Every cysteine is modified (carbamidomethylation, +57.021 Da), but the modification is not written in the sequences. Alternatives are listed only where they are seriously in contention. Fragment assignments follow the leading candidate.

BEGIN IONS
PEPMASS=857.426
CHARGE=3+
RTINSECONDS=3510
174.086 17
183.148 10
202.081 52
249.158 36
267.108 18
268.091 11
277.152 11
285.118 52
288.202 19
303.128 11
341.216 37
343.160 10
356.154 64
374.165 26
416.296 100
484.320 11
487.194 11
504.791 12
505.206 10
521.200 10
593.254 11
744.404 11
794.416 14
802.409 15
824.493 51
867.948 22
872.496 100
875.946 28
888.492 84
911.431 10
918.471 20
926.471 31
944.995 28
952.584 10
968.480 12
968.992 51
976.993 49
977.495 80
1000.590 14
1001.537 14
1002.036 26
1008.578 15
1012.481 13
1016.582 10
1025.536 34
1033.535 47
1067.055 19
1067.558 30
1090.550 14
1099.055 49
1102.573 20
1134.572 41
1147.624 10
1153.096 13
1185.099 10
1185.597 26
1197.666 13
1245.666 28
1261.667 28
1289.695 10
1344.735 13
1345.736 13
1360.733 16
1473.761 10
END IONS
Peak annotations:
| m/z | ion |
|---|---|
| 416.30 | y3 +LRK |
| 872.50 | y7 |
| 1000.59 | y8 +K |
| 1147.62 | y9 +M[Oxidation] |
| 1261.67 | y10 +N |
| 1360.73 | y11 +V |
| 802.41 | y13^2 +NE |
| 875.95 | y14^2 +F |
| 926.47 | y15^2 +T |
| 976.99 | y16^2 +T |
| 1033.54 | y17^2 +L |
| 1099.06 | y18^2 +M |
| 1134.57 | y19^2 +A |
| 1185.10 | y20^2 +T |
| 202.08 | b2 +NS |
| 303.13 | b3 +T |
| 374.17 | b4 +A |
| 505.21 | b5 +M |
| 1197.67 | y10-CH4SO |
| 945.00 | y16-CH4SO^2 |
| 968.48 | y16-NH3^2 |
| 1001.54 | y17-CH4SO^2 |
| 1067.06 | y18-CH4SO^2 |
| 1090.55 | y18-NH3^2 |
| 1102.57 | y19-CH4SO^2 |
| 1153.10 | y20-CH4SO^2 |
| 285.12 | b3-H2O |
| 356.15 | b4-H2O |
| 487.19 | b5-H2O |
| 174.09 | a2 |
| 343.16 | NEV internal |
| 977.50 | y16^2 13C |
| 1002.04 | y17-CH4SO^2 13C |
| 1067.56 | y18-CH4SO^2 13C |
| 1185.60 | y20^2 13C |
Candidate peptides:
* NSTAMLTTFNEVNM[Oxidation]KPIMDLRK (60%)
* NSTAMLTTFNEVNMKPIM[Oxidation]DLRK (35%)
Precursor neutral mass: 2569.256 Da

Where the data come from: The digesting enzyme was trypsin. Measured on Orbitrap Fusion Lumos (HCD).